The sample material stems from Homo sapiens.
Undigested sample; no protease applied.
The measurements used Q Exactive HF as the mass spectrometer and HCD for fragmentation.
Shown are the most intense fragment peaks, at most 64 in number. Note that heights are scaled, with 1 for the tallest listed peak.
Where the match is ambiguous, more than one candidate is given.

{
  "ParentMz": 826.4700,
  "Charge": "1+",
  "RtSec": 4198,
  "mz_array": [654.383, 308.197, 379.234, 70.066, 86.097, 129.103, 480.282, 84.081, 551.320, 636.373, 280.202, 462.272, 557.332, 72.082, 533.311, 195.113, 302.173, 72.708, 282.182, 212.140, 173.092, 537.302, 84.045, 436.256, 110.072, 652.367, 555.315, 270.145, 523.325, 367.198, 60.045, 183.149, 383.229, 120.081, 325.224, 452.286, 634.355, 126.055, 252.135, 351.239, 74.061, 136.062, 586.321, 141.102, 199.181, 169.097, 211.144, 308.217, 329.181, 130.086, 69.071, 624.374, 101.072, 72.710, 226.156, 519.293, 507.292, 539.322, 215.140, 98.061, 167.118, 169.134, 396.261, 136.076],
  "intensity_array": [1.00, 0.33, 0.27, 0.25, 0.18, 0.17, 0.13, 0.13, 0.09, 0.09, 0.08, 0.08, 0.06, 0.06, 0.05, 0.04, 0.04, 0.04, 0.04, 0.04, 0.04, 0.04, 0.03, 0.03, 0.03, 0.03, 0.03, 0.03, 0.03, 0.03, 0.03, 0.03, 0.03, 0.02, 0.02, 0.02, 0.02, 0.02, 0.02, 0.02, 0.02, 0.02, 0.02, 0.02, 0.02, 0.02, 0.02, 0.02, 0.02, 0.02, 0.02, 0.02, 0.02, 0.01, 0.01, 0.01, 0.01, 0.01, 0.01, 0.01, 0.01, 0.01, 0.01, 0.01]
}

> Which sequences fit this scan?
TAPPIATGV
Est. probability: 99%

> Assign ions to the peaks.
70.07 = imm P, 72.08 = imm V, 74.06 = a1, 86.10 = imm L/I, 141.10 = int AP-CO, 167.12 = int PP-CO, 169.10 = int AP, 173.09 = b2, 183.15 = int PI-CO, 195.11 = int PP, 211.14 = int PI, 270.15 = b3, 282.18 = int PIA, 308.20 = int PPI, 329.18 = y4-H2O, 367.20 = b4, 379.23 = int APPI, 383.23 = int PIAT, 452.29 = a5, 462.27 = b5-H2O, 480.28 = b5, 523.33 = a6, 533.31 = b6-H2O, 537.30 = int PPIATG, 539.32 = y6-H2O, 551.32 = b6, 557.33 = y6, 624.37 = a7, 634.36 = b7-H2O, 636.37 = y7-H2O, 652.37 = b7, 654.38 = y7

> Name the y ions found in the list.
y6 and y7.